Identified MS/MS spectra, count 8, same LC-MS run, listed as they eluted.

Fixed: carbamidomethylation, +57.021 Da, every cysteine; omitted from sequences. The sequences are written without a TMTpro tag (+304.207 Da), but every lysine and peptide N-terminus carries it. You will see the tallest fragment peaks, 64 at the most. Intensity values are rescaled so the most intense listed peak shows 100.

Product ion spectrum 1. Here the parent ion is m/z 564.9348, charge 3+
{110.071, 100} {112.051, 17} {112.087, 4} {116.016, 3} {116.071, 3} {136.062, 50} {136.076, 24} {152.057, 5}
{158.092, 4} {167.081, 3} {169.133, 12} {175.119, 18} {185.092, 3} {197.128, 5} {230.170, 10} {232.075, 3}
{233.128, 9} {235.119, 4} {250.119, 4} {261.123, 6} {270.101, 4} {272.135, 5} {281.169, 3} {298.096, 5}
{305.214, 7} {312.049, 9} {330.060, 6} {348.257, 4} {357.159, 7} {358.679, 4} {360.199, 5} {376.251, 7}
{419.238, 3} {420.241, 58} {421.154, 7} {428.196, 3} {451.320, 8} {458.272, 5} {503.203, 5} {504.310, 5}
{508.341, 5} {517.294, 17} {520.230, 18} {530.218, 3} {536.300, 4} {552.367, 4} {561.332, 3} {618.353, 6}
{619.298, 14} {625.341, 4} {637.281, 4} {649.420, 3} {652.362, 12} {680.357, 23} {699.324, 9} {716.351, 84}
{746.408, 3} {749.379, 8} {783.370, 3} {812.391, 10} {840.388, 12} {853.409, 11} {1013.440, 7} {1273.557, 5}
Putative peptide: DPYCHPVCANR
Confidence in the match: 99%
Annotated peaks:
- 175.119: y1
- 360.199: y3
- 520.230: y4
- 619.298: y5
- 716.351: y6
- 358.679: y6++
- 853.409: y7
- 1013.440: y8
- 1273.557: y10
- 637.281: y10++
- 420.241: b1
- 517.294: b2
- 680.357: b3
- 840.388: b4
- 158.092: y1-NH3
- 272.135: y2-NH3
- 503.203: y4-NH3
- 699.324: y6-NH3
- 652.362: a3
- 812.391: a4
- 169.133: internal PV-CO
- 197.128: internal PV
- 232.075: internal CA
- 233.128: internal PY-CO
- 235.119: internal HP
- 261.123: internal PY
- 270.101: internal CH-CO
- 298.096: internal CH
- 357.159: internal PVC
- 421.154: internal PYC
- 428.196: internal PVCA
- 110.071: imm H
- 112.087: imm R-NH3
- 136.076: imm Y
- 305.214: whole tag

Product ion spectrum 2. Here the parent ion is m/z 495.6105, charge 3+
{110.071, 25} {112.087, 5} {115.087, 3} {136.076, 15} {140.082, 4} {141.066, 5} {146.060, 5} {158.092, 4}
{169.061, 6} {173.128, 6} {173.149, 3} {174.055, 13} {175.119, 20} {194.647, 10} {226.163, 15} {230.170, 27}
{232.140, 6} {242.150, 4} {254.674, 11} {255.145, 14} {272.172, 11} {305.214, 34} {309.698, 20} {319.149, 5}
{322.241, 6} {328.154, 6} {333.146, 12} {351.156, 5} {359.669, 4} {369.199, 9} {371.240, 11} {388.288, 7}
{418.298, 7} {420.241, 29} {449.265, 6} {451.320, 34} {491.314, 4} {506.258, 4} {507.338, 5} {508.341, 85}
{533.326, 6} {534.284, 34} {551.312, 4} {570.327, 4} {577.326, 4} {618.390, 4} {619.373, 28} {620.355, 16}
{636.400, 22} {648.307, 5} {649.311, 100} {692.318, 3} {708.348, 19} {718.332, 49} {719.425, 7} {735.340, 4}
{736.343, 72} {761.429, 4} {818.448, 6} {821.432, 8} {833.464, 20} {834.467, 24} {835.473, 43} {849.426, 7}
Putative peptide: DNDSLQGK
Confidence in the match: 99%
Annotated peaks:
- 451.320: y1
- 226.163: y1++
- 508.341: y2
- 254.674: y2++
- 636.400: y3
- 420.241: b1
- 534.284: b2
- 649.311: b3
- 736.343: b4
- 849.426: b5
- 491.314: y2-NH3
- 618.390: y3-H2O
- 619.373: y3-NH3
- 718.332: b4-H2O
- 708.348: a4
- 821.432: a5
- 242.150: internal LQ
- 305.214: whole tag

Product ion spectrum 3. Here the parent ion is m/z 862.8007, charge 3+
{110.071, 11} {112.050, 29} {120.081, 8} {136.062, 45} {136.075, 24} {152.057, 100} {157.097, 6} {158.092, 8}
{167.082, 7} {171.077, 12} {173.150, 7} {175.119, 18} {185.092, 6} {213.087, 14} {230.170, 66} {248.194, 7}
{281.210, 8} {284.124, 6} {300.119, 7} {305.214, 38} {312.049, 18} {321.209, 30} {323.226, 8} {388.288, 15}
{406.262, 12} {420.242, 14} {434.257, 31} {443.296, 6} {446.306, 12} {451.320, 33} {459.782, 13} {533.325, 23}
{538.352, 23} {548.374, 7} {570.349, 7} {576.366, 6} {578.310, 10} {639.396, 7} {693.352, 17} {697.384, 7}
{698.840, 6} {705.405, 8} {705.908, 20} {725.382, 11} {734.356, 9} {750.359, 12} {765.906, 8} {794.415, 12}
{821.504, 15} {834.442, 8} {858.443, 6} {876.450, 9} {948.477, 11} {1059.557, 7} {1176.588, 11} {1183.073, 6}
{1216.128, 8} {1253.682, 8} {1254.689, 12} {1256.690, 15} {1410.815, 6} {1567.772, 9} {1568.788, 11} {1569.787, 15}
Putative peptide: EVCPSAIDPEDGEKK
Confidence in the match: 90%
Annotated peaks:
- 451.320: y1
- 1410.815: y7
- 705.908: y7++
- 434.257: b1
- 533.325: b2
- 693.352: b3
- 948.477: b6
- 1176.588: b8
- 406.262: a1
- 305.214: whole tag

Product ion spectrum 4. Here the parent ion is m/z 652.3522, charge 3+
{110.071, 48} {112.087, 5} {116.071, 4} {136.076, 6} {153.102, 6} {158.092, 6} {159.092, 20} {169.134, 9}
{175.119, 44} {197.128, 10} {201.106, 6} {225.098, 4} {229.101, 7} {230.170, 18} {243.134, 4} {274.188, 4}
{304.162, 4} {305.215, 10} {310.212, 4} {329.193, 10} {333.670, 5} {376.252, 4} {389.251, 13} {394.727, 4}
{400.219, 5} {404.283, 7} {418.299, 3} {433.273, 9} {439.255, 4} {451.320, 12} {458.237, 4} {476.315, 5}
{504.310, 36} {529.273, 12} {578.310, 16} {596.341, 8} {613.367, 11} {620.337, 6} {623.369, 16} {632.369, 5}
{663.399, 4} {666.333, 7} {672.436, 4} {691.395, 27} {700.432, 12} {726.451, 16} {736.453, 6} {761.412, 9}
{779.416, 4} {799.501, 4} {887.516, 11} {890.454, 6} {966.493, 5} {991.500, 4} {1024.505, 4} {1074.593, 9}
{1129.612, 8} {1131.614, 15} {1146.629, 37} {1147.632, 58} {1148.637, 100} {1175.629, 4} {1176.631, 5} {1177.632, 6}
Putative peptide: VGNGEETPMIGDK
Confidence in the match: 90%
Annotated peaks:
- 451.320: y1
- 623.369: y3
- 736.453: y4
- 404.283: b1
- 632.369: b4
- 761.412: b5
- 890.454: b6
- 991.500: b7
- 1176.631: y8-H2O
- 305.215: whole tag
- 1177.632: y8-H2O M+1
Apparently also in the isolation window: GSELPVLER (2+), giving y1 175.119, y2 304.162, b3 578.310, y5 613.367, b4 691.395, y6 726.451, b6 887.516

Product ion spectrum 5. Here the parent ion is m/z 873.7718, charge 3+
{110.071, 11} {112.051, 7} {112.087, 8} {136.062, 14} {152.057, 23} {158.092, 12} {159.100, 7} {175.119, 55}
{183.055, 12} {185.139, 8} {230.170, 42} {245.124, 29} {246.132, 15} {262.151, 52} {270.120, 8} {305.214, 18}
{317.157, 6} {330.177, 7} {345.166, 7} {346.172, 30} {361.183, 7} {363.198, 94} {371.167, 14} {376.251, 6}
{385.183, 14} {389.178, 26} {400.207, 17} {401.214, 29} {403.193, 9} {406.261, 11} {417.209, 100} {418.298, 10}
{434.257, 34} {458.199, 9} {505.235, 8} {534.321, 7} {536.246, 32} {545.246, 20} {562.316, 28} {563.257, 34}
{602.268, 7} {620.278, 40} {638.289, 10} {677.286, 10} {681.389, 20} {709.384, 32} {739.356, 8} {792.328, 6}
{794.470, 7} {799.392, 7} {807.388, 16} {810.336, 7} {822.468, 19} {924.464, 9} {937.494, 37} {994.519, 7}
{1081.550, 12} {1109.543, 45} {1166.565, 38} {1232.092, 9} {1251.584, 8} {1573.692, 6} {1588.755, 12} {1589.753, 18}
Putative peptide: LFEDDEHEKEQYCIR
Confidence in the match: 90%
Annotated peaks:
- 175.119: y1
- 739.356: y5
- 418.298: b1
- 924.464: b5
- 1166.565: b13++
- 158.092: y1-NH3
- 110.071: imm H
- 112.087: imm R-NH3
- 305.214: whole tag

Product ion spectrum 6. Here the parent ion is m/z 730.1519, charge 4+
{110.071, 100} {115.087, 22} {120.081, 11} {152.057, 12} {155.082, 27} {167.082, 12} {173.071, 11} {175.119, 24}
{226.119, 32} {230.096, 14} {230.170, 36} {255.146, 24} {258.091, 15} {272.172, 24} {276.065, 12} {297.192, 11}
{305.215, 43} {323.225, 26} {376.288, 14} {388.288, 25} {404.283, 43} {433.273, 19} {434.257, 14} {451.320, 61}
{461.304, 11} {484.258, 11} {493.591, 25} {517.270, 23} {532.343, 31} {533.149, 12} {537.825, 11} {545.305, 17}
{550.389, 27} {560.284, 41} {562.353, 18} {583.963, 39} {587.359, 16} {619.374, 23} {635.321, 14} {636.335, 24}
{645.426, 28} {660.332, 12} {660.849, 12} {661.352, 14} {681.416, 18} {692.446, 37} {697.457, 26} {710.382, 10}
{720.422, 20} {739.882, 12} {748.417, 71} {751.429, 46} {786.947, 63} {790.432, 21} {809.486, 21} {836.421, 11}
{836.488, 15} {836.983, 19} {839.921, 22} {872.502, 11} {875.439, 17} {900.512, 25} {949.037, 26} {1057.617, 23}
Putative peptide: QQQEEAEKPLQVAAVDSSVPR
Confidence in the match: 90%
Annotated peaks:
- 175.119: y1
- 272.172: y2
- 545.305: y5
- 660.332: y6
- 433.273: b1
- 790.432: b8++
- 255.146: y2-NH3
- 305.215: whole tag

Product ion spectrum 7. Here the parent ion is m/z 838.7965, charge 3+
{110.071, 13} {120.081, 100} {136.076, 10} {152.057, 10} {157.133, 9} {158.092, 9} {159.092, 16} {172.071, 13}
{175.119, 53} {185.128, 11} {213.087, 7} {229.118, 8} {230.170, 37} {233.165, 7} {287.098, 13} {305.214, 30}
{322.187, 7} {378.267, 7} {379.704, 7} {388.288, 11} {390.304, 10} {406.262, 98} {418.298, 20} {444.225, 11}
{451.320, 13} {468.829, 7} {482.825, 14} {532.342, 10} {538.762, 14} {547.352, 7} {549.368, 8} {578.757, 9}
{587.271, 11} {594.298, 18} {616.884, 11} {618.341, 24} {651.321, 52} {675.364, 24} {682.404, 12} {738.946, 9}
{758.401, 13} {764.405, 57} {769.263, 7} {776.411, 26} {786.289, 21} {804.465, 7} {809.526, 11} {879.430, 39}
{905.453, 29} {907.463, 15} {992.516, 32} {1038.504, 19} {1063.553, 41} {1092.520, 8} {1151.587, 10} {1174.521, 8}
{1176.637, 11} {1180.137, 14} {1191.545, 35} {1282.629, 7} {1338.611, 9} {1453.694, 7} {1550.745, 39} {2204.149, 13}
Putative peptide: INKPGNMIMAFSNLAER
Confidence in the match: 99%
Annotated peaks:
- 175.119: y1
- 907.463: y8
- 1038.504: y9
- 1151.587: y10
- 1282.629: y11
- 1453.694: y13
- 1550.745: y14
- 418.298: b1
- 532.342: b2
- 482.825: b3++
- 616.884: b6++
- 682.404: b7++
- 738.946: b8++
- 804.465: b9++
- 158.092: y1-NH3
- 390.304: a1
- 120.081: imm F
- 305.214: whole tag
Apparently also in the isolation window: TPDGTENGDFLALDLGGTNFR (3+), giving y2 322.187, y5 594.298, b3 618.341, y6 651.321, b4 675.364, y7 764.405, b5 776.411, y8 879.430, b6 905.453, y9 992.516, y10 1063.553, y11 1176.637, b9 1191.545, b10 1338.611

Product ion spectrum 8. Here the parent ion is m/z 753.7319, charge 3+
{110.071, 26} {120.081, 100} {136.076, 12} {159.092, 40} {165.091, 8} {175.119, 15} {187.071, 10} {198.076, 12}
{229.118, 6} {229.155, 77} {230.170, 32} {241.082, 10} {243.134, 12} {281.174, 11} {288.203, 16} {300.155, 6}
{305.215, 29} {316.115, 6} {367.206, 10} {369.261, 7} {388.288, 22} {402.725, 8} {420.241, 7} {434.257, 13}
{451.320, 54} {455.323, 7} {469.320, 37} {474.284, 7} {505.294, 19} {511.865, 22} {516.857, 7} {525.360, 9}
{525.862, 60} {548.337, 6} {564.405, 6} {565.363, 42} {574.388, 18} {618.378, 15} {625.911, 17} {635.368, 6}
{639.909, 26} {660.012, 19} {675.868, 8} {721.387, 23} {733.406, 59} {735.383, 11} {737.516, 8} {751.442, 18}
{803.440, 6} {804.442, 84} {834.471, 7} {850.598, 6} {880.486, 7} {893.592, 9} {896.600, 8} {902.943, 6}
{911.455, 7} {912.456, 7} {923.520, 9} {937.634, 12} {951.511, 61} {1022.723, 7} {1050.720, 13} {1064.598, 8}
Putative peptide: EAIDAFIEGEEWNK
Confidence in the match: 99%
Annotated peaks:
- 451.320: y1
- 565.363: y2
- 751.442: y3
- 880.486: y4
- 434.257: b1
- 505.294: b2
- 618.378: b3
- 733.406: b4
- 804.442: b5
- 951.511: b6
- 1064.598: b7
- 548.337: y2-NH3
- 923.520: a6
- 187.071: internal DA
- 229.118: internal ID
- 243.134: internal IE
- 300.155: internal AID
- 316.115: internal EGE
- 120.081: imm F
- 159.092: imm W
- 305.215: whole tag

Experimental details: The sample was obtained from Homo sapiens. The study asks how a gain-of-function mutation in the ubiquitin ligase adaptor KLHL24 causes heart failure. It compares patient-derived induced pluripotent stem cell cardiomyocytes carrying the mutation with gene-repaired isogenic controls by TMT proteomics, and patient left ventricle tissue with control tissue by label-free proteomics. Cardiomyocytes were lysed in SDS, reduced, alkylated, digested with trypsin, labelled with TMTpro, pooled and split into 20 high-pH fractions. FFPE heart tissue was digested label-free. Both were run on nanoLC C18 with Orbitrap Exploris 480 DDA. Protease for the digest: trypsin. Setup: Orbitrap Exploris 480, HCD.